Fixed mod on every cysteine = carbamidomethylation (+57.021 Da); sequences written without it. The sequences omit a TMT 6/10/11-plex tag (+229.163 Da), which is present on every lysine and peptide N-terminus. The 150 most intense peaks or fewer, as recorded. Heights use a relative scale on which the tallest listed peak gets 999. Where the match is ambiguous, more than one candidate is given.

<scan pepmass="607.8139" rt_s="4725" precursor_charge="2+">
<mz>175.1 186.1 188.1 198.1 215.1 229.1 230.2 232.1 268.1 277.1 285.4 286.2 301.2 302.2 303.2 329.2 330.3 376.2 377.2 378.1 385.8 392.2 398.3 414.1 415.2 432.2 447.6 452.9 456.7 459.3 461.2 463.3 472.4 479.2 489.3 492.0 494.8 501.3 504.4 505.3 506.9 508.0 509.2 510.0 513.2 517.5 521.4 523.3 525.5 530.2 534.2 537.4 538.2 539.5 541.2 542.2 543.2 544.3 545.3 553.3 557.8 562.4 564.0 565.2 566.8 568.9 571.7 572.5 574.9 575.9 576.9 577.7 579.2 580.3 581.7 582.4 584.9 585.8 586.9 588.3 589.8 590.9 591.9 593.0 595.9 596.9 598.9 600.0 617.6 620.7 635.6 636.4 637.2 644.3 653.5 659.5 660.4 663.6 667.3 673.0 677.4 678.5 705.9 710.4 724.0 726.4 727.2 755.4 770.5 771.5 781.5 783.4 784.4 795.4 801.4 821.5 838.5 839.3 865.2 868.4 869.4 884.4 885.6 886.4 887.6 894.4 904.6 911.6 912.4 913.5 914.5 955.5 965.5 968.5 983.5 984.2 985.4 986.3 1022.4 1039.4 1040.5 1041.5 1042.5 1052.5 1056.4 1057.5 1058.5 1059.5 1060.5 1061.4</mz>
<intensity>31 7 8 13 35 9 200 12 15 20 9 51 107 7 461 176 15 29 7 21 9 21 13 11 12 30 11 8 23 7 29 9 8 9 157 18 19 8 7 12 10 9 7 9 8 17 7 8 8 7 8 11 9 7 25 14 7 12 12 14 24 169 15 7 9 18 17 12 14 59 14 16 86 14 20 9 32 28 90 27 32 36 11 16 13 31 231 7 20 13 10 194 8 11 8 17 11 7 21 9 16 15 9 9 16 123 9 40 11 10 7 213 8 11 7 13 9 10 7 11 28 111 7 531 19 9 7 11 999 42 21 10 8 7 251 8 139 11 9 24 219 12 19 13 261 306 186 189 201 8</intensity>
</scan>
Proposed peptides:
* VCFFEAGR: near certain, 99%
PTMs: only the fixed ones
Chemical formula: C52[13C]4H84N13[15N]O14S
Calculated mass: 1213.6117 Da
Mass error: +1.3 ppm
Backbone bonds with an ion: 7 of 7
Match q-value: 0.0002
Protein match: Dual E2 ubiquitin-conjugating enzyme/E3 ubiquitin-protein ligase BIRC6 (BIRC6, Q9NR09)
Protein positions: 1391-1398
Organism: Homo sapiens
Precursor neutral mass: 1213.613 Da
Order not fixed by the main ion series: none
Annotation: 912.4 -> b5, 886.4 -> y7, 303.2 -> y3, 983.5 -> b6, 598.9 -> p-H2O^2, 1040.5 -> b7, 783.4 -> b4, 636.4 -> b3, 329.2 -> b1, 562.4 -> y5-NH3, 489.3 -> b2, 726.4 -> y6, 884.4 -> a5, 301.2 -> a1, 579.2 -> y5, 286.2 -> y3-NH3, 913.5 -> b5 iso1, 755.4 -> a4, 215.1 -> y2-NH3, 175.1 -> y1, 432.2 -> y4, 461.2 -> a2, 869.4 -> y7-NH3, 580.3 -> y5 iso1, 1041.5 -> b7 iso1, 727.2 -> y6 iso1, 784.4 -> b4 iso1, 637.2 -> b3 iso1

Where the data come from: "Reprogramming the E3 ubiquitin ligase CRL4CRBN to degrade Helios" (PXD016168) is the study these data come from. The sample is from Homo sapiens. Sample details: run type: fraction series; strain: Jurkat; material: cells; health: T-cell acute lymphoblastic leukemia cell line; time: 4 hours; tmt channels: vehicle (DMSO) x3, ALV1 1 µM, ALV2 1 µM; fraction: 4. Digestion enzyme: trypsin. Fragment spectra were generated by CID and measured on Orbitrap Fusion Lumos. Expect fragment mass errors of up to 0.5 m/z.